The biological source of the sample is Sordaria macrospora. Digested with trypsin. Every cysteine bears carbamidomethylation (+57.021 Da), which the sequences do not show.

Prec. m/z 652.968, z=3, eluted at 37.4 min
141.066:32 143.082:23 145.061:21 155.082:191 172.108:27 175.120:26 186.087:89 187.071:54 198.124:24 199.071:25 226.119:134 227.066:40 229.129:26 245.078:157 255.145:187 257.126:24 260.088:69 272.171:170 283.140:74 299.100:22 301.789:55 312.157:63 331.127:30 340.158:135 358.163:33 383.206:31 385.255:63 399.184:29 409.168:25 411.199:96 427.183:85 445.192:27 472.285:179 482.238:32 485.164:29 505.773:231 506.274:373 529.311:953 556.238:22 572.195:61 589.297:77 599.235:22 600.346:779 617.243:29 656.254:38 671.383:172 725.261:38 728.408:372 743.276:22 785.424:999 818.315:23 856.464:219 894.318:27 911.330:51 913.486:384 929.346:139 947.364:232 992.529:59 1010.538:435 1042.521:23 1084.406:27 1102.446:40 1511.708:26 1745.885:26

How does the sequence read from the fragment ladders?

A precursor at m/z 652.968 with charge 3+ means a neutral mass of 1955.882 Da.

y series, read from the C-terminus, starting from water plus a proton (19.018):
y1 175.120: +156.102 = R
y2 272.171: +97.051 = P
y3 385.255: +113.084 = L/I
y4 472.285: +87.030 = S
y5 529.311: +57.026 = G
y6 600.346: +71.035 = A
y7 671.383: +71.037 = A
y8 728.408: +57.025 = G
y9 785.424: +57.016 = G
y10 856.464: +71.040 = A
y11 913.486: +57.022 = G
y12 1010.538: +97.052 = P
From the final y ion to the full peptide (MH+): 946.35 = an unassigned stretch

b series (read from the N-terminus; start 1.007, a proton):
b2 245.078: +244.071 = a gap that fits D + E, or M(+15.99) + P (order open)
b3 358.163: +113.085 = L/I
b4 445.192: +87.029 = S
b6 617.243: +172.051 = a gap that fits D + G (order open)
b ion 818.315: +201.072 = a gap that fits N + S (order open)
b ion 947.364: +129.049 = E

Reading, N- to C-terminus: <244.071>LS<172.051><201.072>EPGAGGAAGSLPR (unresolved stretches are given as masses). Read L as L or I.

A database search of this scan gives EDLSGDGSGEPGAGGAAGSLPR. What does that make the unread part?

244.071 Da is ED, whose residues add up to 244.070.
172.051 Da is GD, whose residues add up to 172.048.
201.072 Da is GSG, whose residues add up to 201.075.
The peptide's calculated mass is 1955.882 Da.

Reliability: 99%
Explained peaks: 143.082 internal AA; 145.061 internal SG; 155.082 internal PG; 175.120 y1; 186.087 internal GAG; 187.071 internal GE; 226.119 internal PGA; 227.066 b2-H2O; 245.078 b2; 255.145 y2-NH3; 257.126 internal AGGA; 260.088 internal SGD; 272.171 y2; 283.140 internal PGAG; 331.127 internal GSGE; 358.163 b3; 385.255 y3; 411.199 internal PGAGGA; 427.183 b4-H2O; 445.192 b4; 472.285 y4; 505.773 y12++; 529.311 y5; 599.235 b6-H2O; 600.346 y6; 617.243 b6; 656.254 b7-H2O; 671.383 y7; 728.408 y8; 743.276 b8-H2O; 785.424 y9; 818.315 b9; 856.464 y10; 913.486 y11; 929.346 b10-H2O; 947.364 b10; 992.529 y12-H2O; 1010.538 y12